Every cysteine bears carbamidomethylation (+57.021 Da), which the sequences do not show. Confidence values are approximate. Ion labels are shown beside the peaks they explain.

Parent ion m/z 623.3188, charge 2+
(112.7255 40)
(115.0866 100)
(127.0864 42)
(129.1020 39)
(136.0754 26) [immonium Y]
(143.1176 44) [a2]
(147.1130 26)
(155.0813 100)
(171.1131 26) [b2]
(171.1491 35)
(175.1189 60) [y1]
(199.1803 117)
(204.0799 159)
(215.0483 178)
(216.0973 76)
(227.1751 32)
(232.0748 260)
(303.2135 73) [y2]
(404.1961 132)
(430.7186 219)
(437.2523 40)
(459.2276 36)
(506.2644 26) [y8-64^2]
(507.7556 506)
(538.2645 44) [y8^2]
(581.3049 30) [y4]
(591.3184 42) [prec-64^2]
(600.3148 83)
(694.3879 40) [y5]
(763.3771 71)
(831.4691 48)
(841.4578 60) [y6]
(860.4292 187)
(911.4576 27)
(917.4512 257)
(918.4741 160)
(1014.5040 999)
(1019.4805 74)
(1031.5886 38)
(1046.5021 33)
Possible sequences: {"GLSM[Oxidation]FIYDKR": "90%"}
Mods: oxidation on M4
Theoretical neutral mass: 1244.6223 Da
Error: +0.6 ppm
Matched intensity: 10%
Cleavages seen: 6 of 9

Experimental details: For digestion, trypsin was used. The instrument in this experiment was Orbitrap Exploris 480; ions were fragmented by HCD.